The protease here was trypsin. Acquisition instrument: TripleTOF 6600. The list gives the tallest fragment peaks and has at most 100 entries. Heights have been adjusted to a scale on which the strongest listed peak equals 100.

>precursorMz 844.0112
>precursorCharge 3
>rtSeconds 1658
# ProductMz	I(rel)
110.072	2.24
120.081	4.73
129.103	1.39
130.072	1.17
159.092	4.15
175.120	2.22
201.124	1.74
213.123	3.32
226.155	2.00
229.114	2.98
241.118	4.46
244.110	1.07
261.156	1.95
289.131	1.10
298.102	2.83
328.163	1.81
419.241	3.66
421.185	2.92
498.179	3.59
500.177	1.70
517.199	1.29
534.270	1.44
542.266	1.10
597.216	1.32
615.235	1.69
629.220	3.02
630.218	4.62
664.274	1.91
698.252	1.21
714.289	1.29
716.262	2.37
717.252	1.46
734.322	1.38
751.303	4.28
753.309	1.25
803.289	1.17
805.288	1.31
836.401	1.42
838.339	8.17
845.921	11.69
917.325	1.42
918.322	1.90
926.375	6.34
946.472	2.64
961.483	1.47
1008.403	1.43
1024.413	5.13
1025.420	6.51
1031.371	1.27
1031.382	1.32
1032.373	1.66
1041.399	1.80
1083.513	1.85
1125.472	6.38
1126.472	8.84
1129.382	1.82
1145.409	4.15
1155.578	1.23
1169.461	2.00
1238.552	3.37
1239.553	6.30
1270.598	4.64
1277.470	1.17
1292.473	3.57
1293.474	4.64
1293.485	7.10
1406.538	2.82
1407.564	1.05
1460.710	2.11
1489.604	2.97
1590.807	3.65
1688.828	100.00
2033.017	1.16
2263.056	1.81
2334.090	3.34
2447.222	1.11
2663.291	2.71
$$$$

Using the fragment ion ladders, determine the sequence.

Precursor neutral mass is 2529.012 Da (m/z 844.0112, charge state 3+).

y ions read from the C-terminal end; the starting point is water plus a proton (19.018):
y2 261.156: +242.138 = a gap (could be E + L/I, or K + N, in either order)
y3 421.185: +160.029 = C(+57.02)
y5 664.274: +243.089 = a gap (could be D + Q, or E + N, or G + W, in either order)
y6 751.303: +87.029 = S
y7 838.339: +87.036 = S
y8 1024.413: +186.074 = W
y9 1125.472: +101.059 = T
y10 1238.552: +113.080 = L/I
Mass difference, last y ion to MH+: 1291.47 = an open gap

b series, reading in from the N-terminus, initial value a proton (1.007):
b2 298.102: +297.095 = a gap (could be C(+57.02) + H, in either order)
b4 498.179: +200.077 = a gap (could be A + E, in either order)
b5 629.220: +131.041 = M
b6 716.262: +87.042 = S
b7 803.289: +87.027 = S
b8 917.325: +114.036 = N
b9 1031.371: +114.046 = N
b10 1145.409: +114.038 = N
b11 1292.473: +147.064 = F

Combined: [297.095 Da][200.077 Da]MSSNNNFLTWSS[243.089 Da]C(cam)[242.138 Da]. These steps give only the mass of each gap. Read L as L or I.

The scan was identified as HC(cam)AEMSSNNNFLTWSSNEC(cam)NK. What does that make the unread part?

297.095: HC(cam), 297.090 by calculation
200.077: AE, 200.080 by calculation
243.089: NE, 243.086 by calculation
242.138: NK, 242.138 by calculation
Its calculated mass is 2529.011 Da, and the precursor gives 2529.012.

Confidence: 0.99
Assignments:
1126.472	y9 isotope
838.339	y7
1025.420	y8 isotope
1125.472	y9
1024.413	y8
120.081	Imm-F
1293.474	b11 isotope
751.303	y6
1145.409	b10
159.092	Imm-W
498.179	b4
1292.473	b11
1238.552	y10
629.220	b5
1489.604	b13-NH3
421.185	y3
298.102	b2
716.262	b6
110.072	Imm-H
261.156	y2
664.274	y5
1008.403	y17-NH3++
917.325	b8
129.103	y1-H2O
1031.371	b9
698.252	b6-H2O
803.289	b7